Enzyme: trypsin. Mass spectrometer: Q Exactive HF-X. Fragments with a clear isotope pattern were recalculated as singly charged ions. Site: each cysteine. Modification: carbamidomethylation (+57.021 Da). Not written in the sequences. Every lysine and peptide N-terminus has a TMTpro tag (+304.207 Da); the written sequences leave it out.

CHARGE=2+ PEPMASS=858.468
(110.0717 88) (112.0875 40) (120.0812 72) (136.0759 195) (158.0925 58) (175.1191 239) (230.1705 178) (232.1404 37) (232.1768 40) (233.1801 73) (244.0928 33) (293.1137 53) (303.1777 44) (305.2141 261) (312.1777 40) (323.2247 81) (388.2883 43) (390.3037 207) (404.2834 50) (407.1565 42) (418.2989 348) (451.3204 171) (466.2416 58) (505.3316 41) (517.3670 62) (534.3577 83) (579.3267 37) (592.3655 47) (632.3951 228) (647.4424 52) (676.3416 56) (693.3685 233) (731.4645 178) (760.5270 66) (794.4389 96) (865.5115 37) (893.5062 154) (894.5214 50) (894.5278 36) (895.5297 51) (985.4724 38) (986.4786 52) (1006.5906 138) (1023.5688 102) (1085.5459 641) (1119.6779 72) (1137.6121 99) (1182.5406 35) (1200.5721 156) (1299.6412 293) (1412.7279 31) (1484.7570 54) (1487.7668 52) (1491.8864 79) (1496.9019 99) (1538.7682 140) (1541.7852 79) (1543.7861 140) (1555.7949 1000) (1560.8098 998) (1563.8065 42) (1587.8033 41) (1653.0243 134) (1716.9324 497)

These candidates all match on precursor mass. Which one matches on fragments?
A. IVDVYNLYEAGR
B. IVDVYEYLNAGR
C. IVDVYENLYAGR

C, IVDVYENLYAGR. b and y ions matched to peaks: 9 for A, 11 for B and 14 for C.

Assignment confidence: confident, 99%
Labelled peaks: 175.1191 y1, 232.1404 y2, 303.1777 y3, 466.2416 y4, 579.3267 y5, 693.3685 y6, 985.4724 y8, 418.2989 b1, 517.3670 b2, 632.3951 b3, 731.4645 b4, 894.5278 b5, 1023.5688 b6, 1137.6121 b7, 158.0925 y1-17, 676.3416 y6-17, 1182.5406 y10-17, 390.3037 a1, 407.1565 internal YEN, 112.0875 immonium R-17, 136.0759 immonium Y, 305.2141 whole tag